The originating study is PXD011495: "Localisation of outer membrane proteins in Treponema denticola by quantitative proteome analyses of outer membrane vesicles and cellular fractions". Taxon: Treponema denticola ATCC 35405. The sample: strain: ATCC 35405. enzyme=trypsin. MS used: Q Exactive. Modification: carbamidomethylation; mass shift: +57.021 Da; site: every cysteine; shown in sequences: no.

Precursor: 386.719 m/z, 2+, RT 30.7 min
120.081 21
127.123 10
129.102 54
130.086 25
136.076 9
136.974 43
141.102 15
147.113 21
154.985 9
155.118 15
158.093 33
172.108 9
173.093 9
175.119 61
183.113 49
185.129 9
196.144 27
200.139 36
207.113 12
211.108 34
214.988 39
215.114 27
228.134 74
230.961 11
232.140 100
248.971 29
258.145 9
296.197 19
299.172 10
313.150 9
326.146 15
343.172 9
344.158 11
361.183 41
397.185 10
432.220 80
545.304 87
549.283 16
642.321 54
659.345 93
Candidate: INLAEGR, probability 0.99
Modified residues: none | Elemental formula: C32H57N11O11 | Calculated monoisotopic mass: 771.4239 Da | Explained intensity: 61% | Backbone bonds with an ion: 6 of 6 | Precursor neutral mass: 771.423 Da | Order not shown by the fragments: none
Peak annotations:
y2	232.140
y6	659.345
y5	545.304
y4	432.220
b2	228.134
y1	175.119
y6-NH3	642.321
y3	361.183
a2	200.139
b2-NH3	211.108
y1-NH3	158.093
y2-NH3	215.114
y3-NH3	344.158
internal NLA	299.172
y3-H2O	343.172
internal LA	185.129